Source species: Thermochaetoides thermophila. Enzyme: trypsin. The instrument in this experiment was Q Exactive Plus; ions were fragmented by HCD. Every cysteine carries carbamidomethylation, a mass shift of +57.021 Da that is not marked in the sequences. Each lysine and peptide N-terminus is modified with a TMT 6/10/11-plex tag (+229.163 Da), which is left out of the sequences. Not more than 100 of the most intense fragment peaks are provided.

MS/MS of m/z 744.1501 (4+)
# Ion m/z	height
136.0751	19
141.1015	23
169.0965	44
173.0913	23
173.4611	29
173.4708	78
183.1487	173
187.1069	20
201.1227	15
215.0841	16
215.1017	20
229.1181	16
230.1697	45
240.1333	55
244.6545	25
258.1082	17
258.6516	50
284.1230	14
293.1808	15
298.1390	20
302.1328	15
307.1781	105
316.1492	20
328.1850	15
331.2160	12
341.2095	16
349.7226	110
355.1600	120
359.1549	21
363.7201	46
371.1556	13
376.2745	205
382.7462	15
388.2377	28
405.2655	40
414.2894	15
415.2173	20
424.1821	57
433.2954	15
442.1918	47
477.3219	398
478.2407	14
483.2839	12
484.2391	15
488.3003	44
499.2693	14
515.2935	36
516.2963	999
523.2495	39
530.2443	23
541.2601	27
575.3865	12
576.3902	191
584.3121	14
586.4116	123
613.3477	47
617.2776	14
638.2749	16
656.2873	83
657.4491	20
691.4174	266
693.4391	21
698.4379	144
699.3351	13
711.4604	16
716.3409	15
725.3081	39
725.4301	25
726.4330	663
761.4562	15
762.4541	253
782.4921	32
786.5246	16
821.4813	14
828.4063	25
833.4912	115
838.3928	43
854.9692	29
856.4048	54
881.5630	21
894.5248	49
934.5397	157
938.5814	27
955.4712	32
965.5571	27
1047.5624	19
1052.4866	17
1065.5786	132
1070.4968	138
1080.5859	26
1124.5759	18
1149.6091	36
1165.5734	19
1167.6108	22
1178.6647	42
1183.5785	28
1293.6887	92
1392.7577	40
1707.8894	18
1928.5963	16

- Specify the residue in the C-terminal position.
  Lysine, i.e. K.

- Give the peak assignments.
    376.2745 y1 +K
  477.3219 y2 +T
  576.3902 y3 +V
  691.4174 y4 +D
  762.4541 y5 +A
  833.4912 y6 +A
  934.5397 y7 +T
  1065.5786 y8 +M
  1178.6647 y9 +I
  1293.6887 y10 +D
  1392.7577 y11 +V
  1707.8894 y14 +DSL
  1124.5759 y20++
  331.2160 b1 +T
  388.2377 b2 +G
  516.2963 b3 +Q
  613.3477 b4 +P
  726.4330 b5 +I
  894.5248 b7 +PA
  965.5571 b8 +A
  1080.5859 b9 +D
  1167.6108 b10 +S
  1047.5624 y8-H2O
  499.2693 b3-NH3
  1149.6091 b10-H2O
  488.3003 a3
  698.4379 a5
  141.1015 PA-CO internal
  169.0965 PA internal
  173.0913 TA internal
  187.1069 SV internal
  201.1227 SL internal
  215.1017 VD internal
  229.1181 DI internal
  240.1333 PAA internal
  258.1082 AAD internal
  284.1230 DSV-H2O internal
  298.1390 DSL-H2O internal
  302.1328 DSV internal
  316.1492 DSL internal
  328.1850 LVD internal
  355.1600 PAAD internal
  359.1549 TAAD internal
  415.2173 VDSL internal
  442.1918 PAADS internal
  541.2601 PAADSV internal
  230.1697 whole tag

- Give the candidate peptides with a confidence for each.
  TGQPIPAADSVDSLVDIMTAADVTK (0.99)